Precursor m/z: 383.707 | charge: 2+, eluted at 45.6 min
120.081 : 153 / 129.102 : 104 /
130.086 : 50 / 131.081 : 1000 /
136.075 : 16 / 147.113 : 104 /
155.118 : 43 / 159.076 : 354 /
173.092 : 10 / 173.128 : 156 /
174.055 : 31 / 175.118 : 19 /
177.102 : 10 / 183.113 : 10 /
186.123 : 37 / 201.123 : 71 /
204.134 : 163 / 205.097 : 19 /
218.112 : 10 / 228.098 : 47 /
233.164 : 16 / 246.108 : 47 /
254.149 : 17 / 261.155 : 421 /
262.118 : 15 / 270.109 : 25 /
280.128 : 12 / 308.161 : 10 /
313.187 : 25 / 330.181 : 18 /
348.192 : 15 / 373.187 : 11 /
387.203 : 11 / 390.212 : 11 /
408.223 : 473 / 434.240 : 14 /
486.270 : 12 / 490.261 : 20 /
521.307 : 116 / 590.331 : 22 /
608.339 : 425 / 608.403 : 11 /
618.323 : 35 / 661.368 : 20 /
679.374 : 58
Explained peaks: 147.11 [y1], 204.13 [y2], 261.16 [y3], 408.22 [y4], 521.31 [y5], 608.34 [y6], 679.37 [y7], 159.08 [b2], 246.11 [b3], 129.10 [y1-H2O], 130.09 [y1-NH3], 186.12 [y2-H2O], 390.21 [y4-H2O], 590.33 [y6-H2O], 661.37 [y7-H2O], 228.10 [b3-H2O], 131.08 [a2], 218.11 [a3], 173.13 [SL-CO internal], 177.10 [FG-CO internal], 183.11 [SL-H2O internal], 201.12 [SL internal], 205.10 [FG internal], 262.12 [FGG internal], 330.18 [SLF-H2O internal], 348.19 [SLF internal], 120.08 [imm F]
Call: SASLFGGK - 99%
PTMs: none
Theoretical neutral mass: 765.4021 Da
Cleavages seen: 7 of 7
Residues the ladder does not order: none

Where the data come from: Origin (species): Marchantia polymorpha. The protein sample was treated with trypsin for digestion. Run on Orbitrap Exploris 480, fragmented with HCD.